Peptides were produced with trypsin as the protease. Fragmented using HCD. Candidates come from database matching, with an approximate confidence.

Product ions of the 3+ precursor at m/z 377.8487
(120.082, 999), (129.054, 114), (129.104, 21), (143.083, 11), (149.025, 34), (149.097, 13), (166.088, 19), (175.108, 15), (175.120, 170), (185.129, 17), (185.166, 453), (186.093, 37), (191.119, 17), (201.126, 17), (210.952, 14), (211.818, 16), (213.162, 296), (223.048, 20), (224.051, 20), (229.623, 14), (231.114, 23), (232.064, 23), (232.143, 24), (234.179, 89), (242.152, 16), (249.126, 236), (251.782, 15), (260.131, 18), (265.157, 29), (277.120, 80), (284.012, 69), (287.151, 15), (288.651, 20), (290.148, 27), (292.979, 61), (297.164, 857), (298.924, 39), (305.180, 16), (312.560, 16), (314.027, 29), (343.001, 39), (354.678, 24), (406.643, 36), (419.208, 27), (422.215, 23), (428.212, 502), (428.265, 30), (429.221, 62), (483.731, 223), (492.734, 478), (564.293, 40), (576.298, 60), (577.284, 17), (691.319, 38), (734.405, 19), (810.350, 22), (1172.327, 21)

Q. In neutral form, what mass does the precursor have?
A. The calculation (m/z − 1.00728) × 3 returns 1130.524 Da.

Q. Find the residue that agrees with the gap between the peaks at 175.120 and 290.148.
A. The spacing comes out at 115.028. That corresponds to aspartate (D), residue mass 115.027.

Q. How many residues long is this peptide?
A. The peptide has 8 residues.

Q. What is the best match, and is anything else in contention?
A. FEFDFRDR (99%)

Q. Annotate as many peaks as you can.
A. y1 at 175.120, y2 at 290.148, y4++ at 297.164, y5++ at 354.678, y6++ at 428.212, y7++ at 492.734, b2 at 277.120, y3-NH3 at 429.221, y4-NH3 at 576.298, y4-NH3++ at 288.651, y5-NH3 at 691.319, y6-H2O++ at 419.208, y7-H2O++ at 483.731, a2 at 249.126, immonium F at 120.082

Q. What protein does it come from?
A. GRB10-interacting GYF protein 2 (GIGYF2, Q6Y7W6), residues 255 to 262.

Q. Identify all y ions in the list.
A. y1, y2, y4, y5, y6 and y7.

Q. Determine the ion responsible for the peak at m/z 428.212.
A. Peak m/z 428.212 -> y6++: the last 6 residues (FDFRDR), charge 2+.